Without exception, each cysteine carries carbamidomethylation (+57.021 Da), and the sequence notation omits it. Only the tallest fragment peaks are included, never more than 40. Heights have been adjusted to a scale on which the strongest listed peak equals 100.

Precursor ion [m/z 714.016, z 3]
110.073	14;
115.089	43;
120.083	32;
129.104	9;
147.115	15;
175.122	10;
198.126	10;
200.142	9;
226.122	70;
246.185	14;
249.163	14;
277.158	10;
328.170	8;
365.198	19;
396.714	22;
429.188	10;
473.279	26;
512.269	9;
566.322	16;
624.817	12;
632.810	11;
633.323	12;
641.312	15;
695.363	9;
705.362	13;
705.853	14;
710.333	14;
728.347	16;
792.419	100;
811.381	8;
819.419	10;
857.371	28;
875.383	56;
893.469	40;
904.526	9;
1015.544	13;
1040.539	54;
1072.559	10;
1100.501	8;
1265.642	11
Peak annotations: 792.419 [y6], 226.122 [int(PQ)], 875.383 [b7], 1040.539 [y8], 893.469 [y7], 120.083 [imm. F], 857.371 [b7-H2O], 396.714 [y6^2], 365.198 [b3], 728.347 [b6], 566.322 [y4], 641.312 [b5], 710.333 [b6-H2O], 110.073 [imm. H], 633.323 [y10^2], 624.817 [y10-NH3^2], 1265.642 [y10], 429.188 [b7-H2O^2], 175.122 [y1], 198.126 [int(PQ-CO)], 200.142 [a2], 695.363 [y5], 512.269 [b4], 1100.501 [b9], 811.381 [b7-CH4SO]
Best hit: NLHFESM(ox)PQFTPELFMR (near certain)
PTMs: oxidation on M7; Theoretical neutral mass: 2138.9918 Da; Share of listed intensity explained: 73%

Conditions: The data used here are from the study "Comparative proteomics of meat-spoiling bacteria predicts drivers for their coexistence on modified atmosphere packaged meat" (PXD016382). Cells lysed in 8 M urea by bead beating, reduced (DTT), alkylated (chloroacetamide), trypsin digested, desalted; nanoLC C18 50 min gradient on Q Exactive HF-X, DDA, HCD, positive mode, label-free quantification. The sample: material: bacterial cells; medium: meat simulation medium; time: exponential growth phase. Protease: trypsin. Fragmentation: HCD; instrument: Q Exactive HF-X.